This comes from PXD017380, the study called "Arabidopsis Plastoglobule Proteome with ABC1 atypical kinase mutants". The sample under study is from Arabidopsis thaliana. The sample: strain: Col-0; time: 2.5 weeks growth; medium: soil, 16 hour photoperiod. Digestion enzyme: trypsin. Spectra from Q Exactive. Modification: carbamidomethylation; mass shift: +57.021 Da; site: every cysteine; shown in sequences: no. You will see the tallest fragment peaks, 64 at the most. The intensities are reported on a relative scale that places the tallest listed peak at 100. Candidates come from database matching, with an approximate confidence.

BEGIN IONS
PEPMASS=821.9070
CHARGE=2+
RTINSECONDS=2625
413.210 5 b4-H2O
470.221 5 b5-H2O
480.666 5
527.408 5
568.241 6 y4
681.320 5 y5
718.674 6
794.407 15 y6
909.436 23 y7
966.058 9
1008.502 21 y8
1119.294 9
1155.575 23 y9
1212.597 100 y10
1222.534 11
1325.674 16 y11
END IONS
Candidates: {"ESTLGFVDLLRDDY": "confident"}
PTMs: none; Elemental formula: C73H111N17O26; Share of listed intensity explained: 83%; Source protein: Ribulose bisphosphate carboxylase large chain (rbcL, O03042); Neutral mass: 1641.799 Da